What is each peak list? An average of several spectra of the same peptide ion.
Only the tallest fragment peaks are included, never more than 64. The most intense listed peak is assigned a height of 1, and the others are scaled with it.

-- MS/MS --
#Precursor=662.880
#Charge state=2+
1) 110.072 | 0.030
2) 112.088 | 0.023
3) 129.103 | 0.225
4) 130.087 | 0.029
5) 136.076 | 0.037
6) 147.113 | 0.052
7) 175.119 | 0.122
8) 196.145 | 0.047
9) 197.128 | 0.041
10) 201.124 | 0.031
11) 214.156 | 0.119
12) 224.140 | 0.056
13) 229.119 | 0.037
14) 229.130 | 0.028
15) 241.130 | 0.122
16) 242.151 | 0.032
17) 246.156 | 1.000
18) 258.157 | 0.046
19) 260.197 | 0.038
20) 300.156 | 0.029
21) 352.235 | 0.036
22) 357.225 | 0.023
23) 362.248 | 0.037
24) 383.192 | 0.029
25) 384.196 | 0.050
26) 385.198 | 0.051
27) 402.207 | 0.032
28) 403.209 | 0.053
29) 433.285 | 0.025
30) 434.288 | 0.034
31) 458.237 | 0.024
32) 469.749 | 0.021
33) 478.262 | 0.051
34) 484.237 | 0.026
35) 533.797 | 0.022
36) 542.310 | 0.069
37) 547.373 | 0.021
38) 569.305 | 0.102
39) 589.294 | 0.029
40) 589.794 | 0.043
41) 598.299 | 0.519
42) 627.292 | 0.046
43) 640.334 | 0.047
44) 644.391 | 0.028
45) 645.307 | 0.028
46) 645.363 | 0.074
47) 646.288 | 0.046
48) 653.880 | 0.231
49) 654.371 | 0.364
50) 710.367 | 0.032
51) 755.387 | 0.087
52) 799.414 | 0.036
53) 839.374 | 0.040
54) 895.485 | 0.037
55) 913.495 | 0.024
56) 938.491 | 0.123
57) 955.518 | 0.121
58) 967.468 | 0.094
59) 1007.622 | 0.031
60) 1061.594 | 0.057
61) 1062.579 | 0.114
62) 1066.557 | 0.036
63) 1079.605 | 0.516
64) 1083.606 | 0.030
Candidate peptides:
1. QIKPLMRPDAR (high)
Mods: none; Calculated mass: 1323.7445 Da; Explained intensity: 57%; From protein: Glycerol-3-phosphate dehydrogenase [NAD(P)+] (gpsA, P0A6S7); Position in protein: 94-104
Fragment annotation:
246.156 y2
1079.605 b9
654.371 parent-NH3(2+)
653.880 parent-H2O(2+)
938.491 y8-NH3
175.119 y1
955.518 y8
214.156 a2
1062.579 b9-NH3
542.310 y9(2+)
1061.594 b9-H2O
224.140 b2-H2O
385.198 int. MRP
478.262 y8(2+)
352.235 b3-H2O
710.367 int. PLMRPD
242.151 b2
1083.606 y9
229.130 y2-NH3
458.237 y4
112.088 imm(R-NH3)
533.797 y9-NH3(2+)
469.749 y8-NH3(2+)

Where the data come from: Sample species: Escherichia coli. Fragmentation was done with HCD.